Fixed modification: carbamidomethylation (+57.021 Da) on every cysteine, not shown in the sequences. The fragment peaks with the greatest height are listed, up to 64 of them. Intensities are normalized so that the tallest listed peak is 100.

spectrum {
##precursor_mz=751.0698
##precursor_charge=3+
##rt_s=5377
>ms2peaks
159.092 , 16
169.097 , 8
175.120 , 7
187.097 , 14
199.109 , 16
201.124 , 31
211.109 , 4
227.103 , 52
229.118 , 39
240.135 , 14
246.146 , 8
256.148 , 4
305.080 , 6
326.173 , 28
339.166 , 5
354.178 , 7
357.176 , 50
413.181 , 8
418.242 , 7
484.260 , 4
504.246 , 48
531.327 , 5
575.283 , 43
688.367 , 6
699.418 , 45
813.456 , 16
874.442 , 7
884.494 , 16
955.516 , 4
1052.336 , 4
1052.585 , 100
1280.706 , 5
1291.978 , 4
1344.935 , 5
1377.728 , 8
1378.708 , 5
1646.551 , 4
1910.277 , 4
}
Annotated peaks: 175.12 y1+ +R | 418.24 y4+ +TAA | 531.33 y5+ +L | 699.42 y7+ +PA | 813.46 y8+ +N | 884.49 y9+ +A | 955.52 y10+ +A | 1052.59 y11+ +P | 1280.71 y13+ +EV | 1377.73 y14+ +P | 229.12 b2+ +[Formyl]-SI | 357.18 b3+ +Q | 504.25 b4+ +F | 575.28 b5+ +A | 688.37 b6+ +L | 874.44 b7+ +W | 211.11 b2-H2O+ | 339.17 b3-H2O+ | 201.12 a2+ | 169.10 internal PA | 199.11 internal PE-CO | 227.10 internal PE | 240.14 internal PAA | 326.17 internal PEV | 354.18 internal PAAN | 413.18 internal WPE | 159.09 immonium W
Match: [Formyl]-SIQFALWPEVPAANPALTAAR
Confidence in the match: fairly confident
Monoisotopic mass: 2250.1797 Da | Intensity explained: 90% | Bonds covered: 15 of 20 | Source protein: leucine--tRNA ligase (SMACR_08166, A0A8S8ZKG9) | Precursor neutral mass: 2250.188 Da

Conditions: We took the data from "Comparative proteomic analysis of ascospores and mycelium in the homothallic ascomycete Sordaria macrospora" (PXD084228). The sample material stems from Sordaria macrospora. The sample: genotype: wild type; medium: SWG medium. The proteins underwent trypsin digestion. MS/MS on Q Exactive HF, fragmentation by HCD.